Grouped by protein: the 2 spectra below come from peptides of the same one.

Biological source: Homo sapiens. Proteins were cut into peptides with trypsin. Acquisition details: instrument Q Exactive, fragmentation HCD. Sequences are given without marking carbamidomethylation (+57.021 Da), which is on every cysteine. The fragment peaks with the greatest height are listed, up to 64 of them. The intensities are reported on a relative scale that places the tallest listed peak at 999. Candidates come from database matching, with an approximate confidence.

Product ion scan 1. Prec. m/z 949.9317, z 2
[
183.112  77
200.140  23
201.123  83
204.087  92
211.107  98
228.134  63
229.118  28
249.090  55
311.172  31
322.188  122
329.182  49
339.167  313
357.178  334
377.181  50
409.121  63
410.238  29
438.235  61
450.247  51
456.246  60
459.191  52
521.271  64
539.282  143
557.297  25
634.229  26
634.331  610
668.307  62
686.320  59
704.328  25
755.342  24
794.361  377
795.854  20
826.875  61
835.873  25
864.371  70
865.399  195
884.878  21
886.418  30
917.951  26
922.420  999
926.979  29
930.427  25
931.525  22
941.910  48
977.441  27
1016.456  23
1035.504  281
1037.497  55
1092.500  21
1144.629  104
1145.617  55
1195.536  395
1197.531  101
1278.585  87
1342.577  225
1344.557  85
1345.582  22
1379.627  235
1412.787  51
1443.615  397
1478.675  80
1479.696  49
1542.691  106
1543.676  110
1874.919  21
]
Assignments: {"200.140": "int VQ-CO", "201.123": "a2", "211.107": "b2-H2O", "228.134": "int VQ", "229.118": "b2", "249.090": "int TM(ox)", "322.188": "y2", "329.182": "a3", "339.167": "b3-H2O", "357.178": "b3", "409.121": "int TM(ox)C", "438.235": "b4-H2O", "450.247": "y3", "456.246": "b4", "539.282": "b5-H2O", "557.297": "b5", "634.331": "y5", "686.320": "b6-H2O", "704.328": "b6", "794.361": "y6", "826.875": "y14-H2O^2+", "835.873": "y14^2+", "865.399": "y7", "922.420": "y8", "977.441": "b8", "1016.456": "b9-H2O", "1035.504": "y9", "1195.536": "y10", "1342.577": "y11", "1379.627": "y12-CH4SO", "1443.615": "y12", "1542.691": "y13"}
ID: EVQVTM(ox)CIGACPSQFR
Probability: 99%

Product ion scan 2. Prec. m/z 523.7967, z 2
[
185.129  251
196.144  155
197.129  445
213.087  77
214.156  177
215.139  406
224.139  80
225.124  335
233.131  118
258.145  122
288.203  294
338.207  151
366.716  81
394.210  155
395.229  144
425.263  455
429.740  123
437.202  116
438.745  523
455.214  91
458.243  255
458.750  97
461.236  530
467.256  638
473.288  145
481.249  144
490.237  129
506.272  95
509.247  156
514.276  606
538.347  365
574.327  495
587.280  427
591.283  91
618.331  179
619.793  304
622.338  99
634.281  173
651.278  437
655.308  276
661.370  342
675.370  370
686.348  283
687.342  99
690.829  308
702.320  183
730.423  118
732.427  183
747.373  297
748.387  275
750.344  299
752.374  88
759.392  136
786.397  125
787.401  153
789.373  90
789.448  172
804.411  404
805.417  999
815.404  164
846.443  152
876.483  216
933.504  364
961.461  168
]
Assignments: {"258.145": "b3", "288.203": "y2", "338.207": "y5^2+", "366.716": "y6^2+", "395.229": "y7^2+", "425.263": "y3", "429.740": "y8-H2O^2+", "438.745": "y8^2+", "467.256": "y9^2+", "481.249": "a6", "509.247": "b6", "538.347": "y4", "622.338": "b7", "732.427": "y6", "759.392": "b8", "789.448": "y7", "876.483": "y8", "933.504": "y9"}
ID: LGSGGHLHLR
Probability: 99%

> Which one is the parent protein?
Growth/differentiation factor 15 (GDF15, Q99988).

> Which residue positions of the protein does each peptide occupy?
LGSGGHLHLR (95-104), EVQVTMCIGACPSQFR (234-249).

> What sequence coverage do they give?
26 of 308 residues (8%).